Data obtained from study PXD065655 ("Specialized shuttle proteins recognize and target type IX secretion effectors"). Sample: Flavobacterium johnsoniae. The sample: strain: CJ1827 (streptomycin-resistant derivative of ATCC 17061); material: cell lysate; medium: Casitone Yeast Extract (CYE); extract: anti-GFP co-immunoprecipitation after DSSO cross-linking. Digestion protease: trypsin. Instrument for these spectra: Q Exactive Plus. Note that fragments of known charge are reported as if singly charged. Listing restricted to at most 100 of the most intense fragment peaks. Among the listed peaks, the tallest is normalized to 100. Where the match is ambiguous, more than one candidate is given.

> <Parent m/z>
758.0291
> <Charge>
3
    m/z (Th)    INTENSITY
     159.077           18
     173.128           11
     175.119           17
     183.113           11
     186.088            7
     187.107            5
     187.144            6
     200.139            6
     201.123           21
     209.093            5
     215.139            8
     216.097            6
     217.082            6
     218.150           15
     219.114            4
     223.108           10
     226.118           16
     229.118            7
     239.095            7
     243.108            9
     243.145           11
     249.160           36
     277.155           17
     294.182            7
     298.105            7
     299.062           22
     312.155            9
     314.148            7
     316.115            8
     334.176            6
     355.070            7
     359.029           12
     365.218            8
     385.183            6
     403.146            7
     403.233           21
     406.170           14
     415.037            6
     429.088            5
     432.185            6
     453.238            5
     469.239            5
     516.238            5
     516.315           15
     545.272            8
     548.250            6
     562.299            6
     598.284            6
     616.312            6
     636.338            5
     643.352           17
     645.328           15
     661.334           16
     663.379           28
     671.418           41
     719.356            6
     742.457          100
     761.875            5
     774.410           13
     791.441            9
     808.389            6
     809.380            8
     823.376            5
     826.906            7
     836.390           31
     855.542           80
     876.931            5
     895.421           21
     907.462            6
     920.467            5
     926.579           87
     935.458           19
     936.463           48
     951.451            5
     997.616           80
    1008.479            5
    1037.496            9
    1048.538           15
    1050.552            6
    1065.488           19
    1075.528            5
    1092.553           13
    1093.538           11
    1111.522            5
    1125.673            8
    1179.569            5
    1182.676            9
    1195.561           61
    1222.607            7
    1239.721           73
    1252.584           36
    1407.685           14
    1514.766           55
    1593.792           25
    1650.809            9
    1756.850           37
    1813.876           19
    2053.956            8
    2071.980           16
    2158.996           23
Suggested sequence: LSEE[Carbamidomethyl]YGVNKPFNDDELFAK
Reliability: medium
Lower-ranked matches: none close
Interpreted peaks: {"173.13": "a2", "183.11": "y3^2", "200.14": "y2-H2O", "201.12": "b2", "218.15": "y2", "312.16": "b3-H2O", "365.22": "y3", "598.28": "y10^2", "661.33": "b11^2", "719.36": "y12^2", "951.45": "y8", "1195.56": "y10", "1593.79": "y14", "1756.85": "y15", "2053.96": "y17-H2O", "2071.98": "y17", "2159.00": "y18"}